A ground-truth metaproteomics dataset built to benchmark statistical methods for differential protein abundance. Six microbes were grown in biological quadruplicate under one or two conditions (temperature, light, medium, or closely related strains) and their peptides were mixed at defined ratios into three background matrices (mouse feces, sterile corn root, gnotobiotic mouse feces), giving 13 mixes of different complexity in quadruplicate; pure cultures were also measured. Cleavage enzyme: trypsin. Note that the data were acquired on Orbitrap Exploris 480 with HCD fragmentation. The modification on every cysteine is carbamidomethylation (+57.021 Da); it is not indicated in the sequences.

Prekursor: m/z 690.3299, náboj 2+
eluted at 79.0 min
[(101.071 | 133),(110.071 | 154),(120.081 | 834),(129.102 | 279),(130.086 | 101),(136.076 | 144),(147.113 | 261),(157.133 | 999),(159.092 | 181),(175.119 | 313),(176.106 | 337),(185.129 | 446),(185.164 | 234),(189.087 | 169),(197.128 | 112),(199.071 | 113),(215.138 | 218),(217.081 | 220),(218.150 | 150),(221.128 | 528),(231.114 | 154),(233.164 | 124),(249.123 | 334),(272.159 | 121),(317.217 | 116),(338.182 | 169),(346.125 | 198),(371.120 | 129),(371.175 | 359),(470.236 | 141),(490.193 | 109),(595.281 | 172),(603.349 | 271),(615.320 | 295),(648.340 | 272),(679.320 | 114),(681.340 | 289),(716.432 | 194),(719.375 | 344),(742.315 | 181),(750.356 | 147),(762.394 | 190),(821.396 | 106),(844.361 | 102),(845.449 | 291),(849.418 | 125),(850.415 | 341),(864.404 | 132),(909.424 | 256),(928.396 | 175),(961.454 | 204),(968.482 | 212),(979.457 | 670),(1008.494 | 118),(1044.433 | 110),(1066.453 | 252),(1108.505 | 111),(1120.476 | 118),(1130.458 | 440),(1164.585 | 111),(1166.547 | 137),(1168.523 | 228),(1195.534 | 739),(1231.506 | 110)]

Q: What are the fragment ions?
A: 147.113 = y1 +K; 218.150 = y2 +A; 317.217 = y3 +V; 648.340 = y6 +AEM; 719.375 = y7 +A; 850.415 = y8 +M; 979.457 = y9 +E; 1108.505 = y10 +E; 1195.534 = y11 +S; 185.129 = b2 +AI; 272.159 = b3 +S; 129.102 = y1-H2O; 130.086 = y1-NH3; 961.454 = y9-H2O; 157.133 = a2; 346.125 = SEE internal

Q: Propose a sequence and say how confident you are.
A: AISEEMAAEMVAK
P(correct): 99%
Close rivals: none in contention
Another precursor seems to contribute: FTSDWM[+15.9949]QEYR (2+, m/z 689.79): 175.119 = y1; 249.123 = b2; 338.182 = y2; 595.281 = y4; 742.315 = y5; 928.396 = y6; 1130.458 = y8; 1231.506 = y9